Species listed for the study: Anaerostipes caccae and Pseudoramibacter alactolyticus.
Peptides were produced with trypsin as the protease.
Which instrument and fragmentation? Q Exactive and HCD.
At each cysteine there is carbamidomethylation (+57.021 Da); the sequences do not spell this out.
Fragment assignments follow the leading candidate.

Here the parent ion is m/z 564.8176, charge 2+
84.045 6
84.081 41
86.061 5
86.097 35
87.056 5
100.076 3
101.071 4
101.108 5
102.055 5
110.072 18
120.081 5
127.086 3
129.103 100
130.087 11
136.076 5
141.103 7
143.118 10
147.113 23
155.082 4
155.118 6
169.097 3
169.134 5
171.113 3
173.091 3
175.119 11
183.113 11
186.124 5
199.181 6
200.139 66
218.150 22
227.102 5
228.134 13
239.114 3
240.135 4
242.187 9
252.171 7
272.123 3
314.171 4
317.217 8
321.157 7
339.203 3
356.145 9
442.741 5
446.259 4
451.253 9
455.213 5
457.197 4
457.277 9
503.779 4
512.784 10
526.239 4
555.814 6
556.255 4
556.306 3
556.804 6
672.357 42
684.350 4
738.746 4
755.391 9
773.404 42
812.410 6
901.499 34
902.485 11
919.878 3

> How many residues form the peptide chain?
10 amino acid residues.

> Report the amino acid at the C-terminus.
Lysine, written K.

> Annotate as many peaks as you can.
147.113 y1, 218.150 y2, 317.217 y3, 446.259 y4, 672.357 y6, 773.404 y7, 901.499 y8, 451.253 y8^2, 228.134 b2, 457.277 b4, 812.410 b7, 129.103 y1-H2O, 130.087 y1-NH3, 755.391 y7-H2O, 442.741 y8-NH3^2, 339.203 b3-NH3, 87.056 a1, 200.139 a2, 555.814 precursor-H2O^2, 556.306 precursor-NH3^2, 143.118 VA-CO internal, 171.113 VA internal, 227.102 PE internal, 242.187 LK internal, 356.145 PEE internal, 455.213 PEEV internal, 457.197 TPEE internal, 84.045 imm(E-H2O), 84.081 imm(K-NH3), 86.097 imm(L/I), 101.108 imm(K), 102.055 imm(E)

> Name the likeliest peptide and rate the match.
NLKTPEEVAK
How sure: 0.99
Other possibilities: none close

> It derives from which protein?
Small ribosomal subunit protein uS5 (rpsE, B0MGV4, Anaerostipes caccae), residues 149 to 158.